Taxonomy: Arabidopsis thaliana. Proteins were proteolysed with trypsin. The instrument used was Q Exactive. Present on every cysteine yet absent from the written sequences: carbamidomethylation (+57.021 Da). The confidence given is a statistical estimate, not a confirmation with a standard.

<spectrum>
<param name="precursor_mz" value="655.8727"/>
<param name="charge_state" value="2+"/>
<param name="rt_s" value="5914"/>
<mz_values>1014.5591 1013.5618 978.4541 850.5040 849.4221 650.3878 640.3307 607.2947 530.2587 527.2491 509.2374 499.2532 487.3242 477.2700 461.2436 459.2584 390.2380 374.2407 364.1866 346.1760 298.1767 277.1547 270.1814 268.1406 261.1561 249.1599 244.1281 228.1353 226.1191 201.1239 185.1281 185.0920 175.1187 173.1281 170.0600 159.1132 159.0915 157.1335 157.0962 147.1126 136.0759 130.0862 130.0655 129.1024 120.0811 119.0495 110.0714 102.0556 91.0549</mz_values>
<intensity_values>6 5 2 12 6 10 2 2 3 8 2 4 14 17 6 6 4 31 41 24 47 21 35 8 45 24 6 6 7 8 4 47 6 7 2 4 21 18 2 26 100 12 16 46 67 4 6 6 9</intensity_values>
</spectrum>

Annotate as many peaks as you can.
imm(Y) (136.0759); b3 (298.1767); b2 (185.0920); y1-H2O (129.1024); y2 (261.1561); internal IYS (364.1866); a3 (270.1814); y3 (374.2407); y1 (147.1126); internal IY-CO (249.1599); internal IYS-H2O (346.1760); internal IY (277.1547); internal AI-CO (157.1335); internal IYSL (477.2700); y4 (487.3242); y1-NH3 (130.0862); y7 (850.5040); y5 (650.3878); internal YSLY (527.2491); internal SL (201.1239); internal SL-CO (173.1281); y2-NH3 (244.1281); b4 (461.2436); internal IN (228.1353); y8 (1013.5618); internal AI (185.1281); internal LYI (390.2380); b5-H2O (530.2587); a2 (157.0962)

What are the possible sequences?
(ac)-AAIYSLYIINK [0.99]

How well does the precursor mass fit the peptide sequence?
The calculated m/z equals 655.8714; accordingly, the error equals +2.0 ppm.

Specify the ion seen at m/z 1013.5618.
The identity of the m/z 1013.5618 peak is y8: the last 8 residues (YSLYIINK), charge 1+.